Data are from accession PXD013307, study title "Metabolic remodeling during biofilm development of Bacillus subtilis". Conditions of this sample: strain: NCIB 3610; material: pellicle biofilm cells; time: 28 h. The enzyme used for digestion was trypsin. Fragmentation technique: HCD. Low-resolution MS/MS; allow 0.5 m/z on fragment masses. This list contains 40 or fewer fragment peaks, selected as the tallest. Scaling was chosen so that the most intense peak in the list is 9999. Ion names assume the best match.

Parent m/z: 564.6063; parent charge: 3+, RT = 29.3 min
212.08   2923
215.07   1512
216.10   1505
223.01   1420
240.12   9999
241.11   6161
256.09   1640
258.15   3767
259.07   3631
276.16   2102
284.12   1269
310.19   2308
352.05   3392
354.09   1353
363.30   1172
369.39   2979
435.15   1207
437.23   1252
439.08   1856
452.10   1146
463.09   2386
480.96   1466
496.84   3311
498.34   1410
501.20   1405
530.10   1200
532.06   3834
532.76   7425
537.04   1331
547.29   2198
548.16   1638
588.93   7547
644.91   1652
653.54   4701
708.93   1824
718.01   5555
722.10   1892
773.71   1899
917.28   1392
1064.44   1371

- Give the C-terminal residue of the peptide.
  K, lysine.

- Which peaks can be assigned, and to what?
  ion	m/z
y2	276.16
y3	439.08
y5	722.10
y7^2	496.84
y8^2	532.76
y9^2	588.93
y10^2	653.54
y11^2	718.01
b2	258.15
b2-H2O	240.12
b11^2 or y11-H2O^2	708.93

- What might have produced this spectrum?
  EQEELANRPWYEK - 99%

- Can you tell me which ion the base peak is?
  Ion: b2-H2O. m/z: 240.12. Corresponds to the first 2 residues (EQ), charge 1+ after loss of water.

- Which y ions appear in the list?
  y2, y3, y5, y7, y8, y9, y10 and y11.

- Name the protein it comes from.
  Toxin YqcG (yqcG, P45942), residues 244 to 256.